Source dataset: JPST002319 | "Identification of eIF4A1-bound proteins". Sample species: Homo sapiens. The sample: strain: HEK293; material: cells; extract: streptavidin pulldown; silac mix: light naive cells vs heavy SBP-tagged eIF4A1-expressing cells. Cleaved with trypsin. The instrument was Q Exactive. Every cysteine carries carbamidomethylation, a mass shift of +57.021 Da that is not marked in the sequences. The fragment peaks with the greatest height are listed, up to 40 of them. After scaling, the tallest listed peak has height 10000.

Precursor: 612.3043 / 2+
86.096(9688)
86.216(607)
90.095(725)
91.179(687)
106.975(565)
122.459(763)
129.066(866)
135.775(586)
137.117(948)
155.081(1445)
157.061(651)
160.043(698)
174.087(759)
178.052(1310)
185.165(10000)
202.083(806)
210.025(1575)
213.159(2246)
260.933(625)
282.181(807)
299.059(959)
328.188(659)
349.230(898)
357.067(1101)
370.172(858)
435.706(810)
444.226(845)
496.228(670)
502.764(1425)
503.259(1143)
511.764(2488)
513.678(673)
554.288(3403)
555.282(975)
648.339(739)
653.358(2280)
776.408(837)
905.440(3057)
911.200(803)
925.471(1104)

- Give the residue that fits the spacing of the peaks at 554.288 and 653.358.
  Gap: 99.070 | Match: valine (V) | Residue mass: 99.068

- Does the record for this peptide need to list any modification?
  Yes, it is modified: a heavy SILAC label on R12.

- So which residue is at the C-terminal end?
  R, that is, arginine.

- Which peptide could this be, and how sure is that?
  1) NSPGSQVASNPR[+10.0083] 99%

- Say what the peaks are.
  {"a2+": 174.087, "b2+": 202.083, "y2+": 282.181, "internal PGSQ": 370.172, "y10-H2O++": 502.764, "y10-NH3++": 503.259, "y10++": 511.764, "y5+": 554.288, "y11++": 555.282, "y6+": 653.358, "y9+": 925.471}

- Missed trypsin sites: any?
  Missed cleavages: none.

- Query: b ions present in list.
  b2.

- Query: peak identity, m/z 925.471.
  The identity of the m/z 925.471 peak is y9+: the last 9 residues (GSQVASNPR), charge 1+.